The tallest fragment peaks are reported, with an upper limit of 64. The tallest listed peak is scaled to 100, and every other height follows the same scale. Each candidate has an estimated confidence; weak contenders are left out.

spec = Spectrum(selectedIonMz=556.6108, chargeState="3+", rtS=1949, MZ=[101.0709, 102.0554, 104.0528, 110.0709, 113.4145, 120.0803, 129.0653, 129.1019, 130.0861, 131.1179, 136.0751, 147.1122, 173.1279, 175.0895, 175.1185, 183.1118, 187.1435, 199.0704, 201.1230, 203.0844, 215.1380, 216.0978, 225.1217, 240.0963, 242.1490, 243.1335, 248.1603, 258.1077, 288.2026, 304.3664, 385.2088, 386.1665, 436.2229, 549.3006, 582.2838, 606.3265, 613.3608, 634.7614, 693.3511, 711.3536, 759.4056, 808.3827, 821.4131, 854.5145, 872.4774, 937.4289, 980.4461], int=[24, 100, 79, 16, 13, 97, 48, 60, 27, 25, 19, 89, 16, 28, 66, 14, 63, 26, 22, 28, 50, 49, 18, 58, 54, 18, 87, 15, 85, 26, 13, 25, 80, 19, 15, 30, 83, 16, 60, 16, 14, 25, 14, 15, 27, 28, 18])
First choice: TNSTITIEDSGIGMTK, probability 0.99
Formula: C68H118N18O28S
Theoretical neutral mass: 1666.8084 Da
Precursor error: +1.3 ppm
Share of listed intensity explained: 43%
Residues the ladder does not order: T1-N2, S3-I7, G13-M14
Peak identities: immonium E at 102.0554, y1 at 147.1122, y2 at 248.1603, y4 at 436.2229, immonium M at 104.0528, y7 at 693.3511, y1-H2O at 129.1019, b2 at 216.0978, y6 at 606.3265, y9 at 937.4289, y1-NH3 at 130.0861, b2-NH3 at 199.0704, y8 at 808.3827, b4-H2O at 386.1665, y5 at 549.3006

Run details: In terms of species, the sample is from Prorocentrum donghaiense. Recorded for this sample: material: cells (field phytoplankton); setting: coastal sea, dinoflagellate bloom area; extract: tryptic peptides, high-pH reversed-phase fraction. The peptides result from digestion with trypsin. Instrument and fragmentation method: Q Exactive HF, HCD.